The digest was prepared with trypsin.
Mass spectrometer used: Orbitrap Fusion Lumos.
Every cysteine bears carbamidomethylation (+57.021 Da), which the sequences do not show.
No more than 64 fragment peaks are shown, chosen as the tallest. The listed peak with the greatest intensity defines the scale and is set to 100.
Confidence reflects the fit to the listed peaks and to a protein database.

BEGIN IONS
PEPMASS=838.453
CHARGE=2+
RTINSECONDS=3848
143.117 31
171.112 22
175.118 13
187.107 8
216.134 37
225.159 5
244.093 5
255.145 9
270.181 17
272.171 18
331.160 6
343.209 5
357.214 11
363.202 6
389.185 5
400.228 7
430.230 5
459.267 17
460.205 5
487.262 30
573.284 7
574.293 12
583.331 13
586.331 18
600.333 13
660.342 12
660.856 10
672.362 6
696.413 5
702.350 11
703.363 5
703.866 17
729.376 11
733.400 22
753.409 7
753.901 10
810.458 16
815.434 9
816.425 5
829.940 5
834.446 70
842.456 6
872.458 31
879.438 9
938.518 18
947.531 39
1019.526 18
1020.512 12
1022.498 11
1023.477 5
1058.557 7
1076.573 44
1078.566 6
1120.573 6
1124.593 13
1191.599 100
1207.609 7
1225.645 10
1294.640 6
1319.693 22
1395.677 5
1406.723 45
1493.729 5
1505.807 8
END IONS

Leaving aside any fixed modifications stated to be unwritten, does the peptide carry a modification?
No, none to report.

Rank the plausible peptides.
GIVSKDEITFVSGAPR
Confidence in the match: confident

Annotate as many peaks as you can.
- a2, 143.12
- b2, 171.11
- y1, 175.12
- internal VS, 187.11
- internal SK, 216.13
- y2-NH3, 255.15
- b3, 270.18
- y2, 272.17
- internal SKD, 331.16
- y3, 343.21
- b4, 357.21
- y4, 400.23
- internal VSKD, 430.23
- internal SKDE, 460.21
- y5, 487.26
- y6, 586.33
- b6, 600.33
- y13++, 703.87
- b7, 729.38
- y7, 733.40
- y14++, 753.41
- precursor-NH3++, 829.94
- y8, 834.45
- b8, 842.46
- y9, 947.53
- y10-H2O, 1058.56
- y10, 1076.57
- y11, 1191.60
- y12, 1319.69
- y13, 1406.72
- y14, 1505.81
Probably mixed in: MKEPSSPPPAPTSSTFGLQDGNLR, charge 3, m/z 838.75; its peaks: b3 389.19, y4 459.27, y5 574.29, y6 702.35, y7 815.43, y8 872.46, y9 1019.53, b10 1022.50, y10 1120.57, y11 1207.61, y12 1294.64, y13 1395.68